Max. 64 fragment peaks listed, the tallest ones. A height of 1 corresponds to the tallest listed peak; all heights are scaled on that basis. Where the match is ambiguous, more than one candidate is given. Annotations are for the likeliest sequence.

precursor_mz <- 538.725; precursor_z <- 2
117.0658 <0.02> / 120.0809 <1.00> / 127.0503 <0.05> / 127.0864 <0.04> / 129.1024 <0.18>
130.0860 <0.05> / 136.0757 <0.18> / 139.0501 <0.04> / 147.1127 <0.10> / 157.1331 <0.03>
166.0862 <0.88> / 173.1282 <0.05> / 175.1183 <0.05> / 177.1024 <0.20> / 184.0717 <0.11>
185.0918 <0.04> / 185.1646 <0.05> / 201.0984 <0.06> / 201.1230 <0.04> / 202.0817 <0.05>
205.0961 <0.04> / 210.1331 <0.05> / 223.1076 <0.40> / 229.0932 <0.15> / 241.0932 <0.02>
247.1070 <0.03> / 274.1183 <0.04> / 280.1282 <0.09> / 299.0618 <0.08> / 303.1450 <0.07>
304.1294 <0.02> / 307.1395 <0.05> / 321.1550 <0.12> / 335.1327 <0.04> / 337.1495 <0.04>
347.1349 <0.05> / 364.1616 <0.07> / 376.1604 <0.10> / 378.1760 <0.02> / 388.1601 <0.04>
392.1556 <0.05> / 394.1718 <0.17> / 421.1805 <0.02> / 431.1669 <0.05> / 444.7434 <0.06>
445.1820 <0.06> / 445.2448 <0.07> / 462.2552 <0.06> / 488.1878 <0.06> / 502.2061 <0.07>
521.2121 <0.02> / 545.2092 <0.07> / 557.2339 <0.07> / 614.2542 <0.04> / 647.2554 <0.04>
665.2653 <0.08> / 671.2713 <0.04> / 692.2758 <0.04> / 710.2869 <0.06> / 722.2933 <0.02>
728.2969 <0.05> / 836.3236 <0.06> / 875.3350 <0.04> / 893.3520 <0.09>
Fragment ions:
166.0862 → y1
223.1076 → y2
280.1282 → y3
337.1495 → y4
394.1718 → y5
557.2339 → y6
614.2542 → y7
671.2713 → y8
728.2969 → y9
202.0817 → b3
205.0961 → y2-H2O
127.0503 → b2-H2O
184.0717 → b3-H2O
388.1601 → b5-H2O
445.1820 → b6-H2O
502.2061 → b7-H2O
665.2653 → b8-H2O
722.2933 → b9-H2O
836.3236 → b11-H2O
893.3520 → b12-H2O
117.0658 → a2
229.0932 → internal-GGGG
335.1327 → internal-GGGY
120.0809 → imm(F)
136.0757 → imm(Y)
Suggested sequence: GSGFGGGYGGGGF (confidence 0.99)
PTMs: none
Bonds covered: 10 of 12
Protein: Keratin, type II cytoskeletal 1 (KRT1, P04264)
Species: Homo sapiens
Neutral mass: 1075.435 Da
Stretches of unproven order: G1-G3

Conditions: Organism of origin: Homo sapiens. The sample: extract: multidrug inhibitor bead kinase enrichment; method: 2 m monolithic silica-C18 column, Q Exactive. Fragmented by HCD.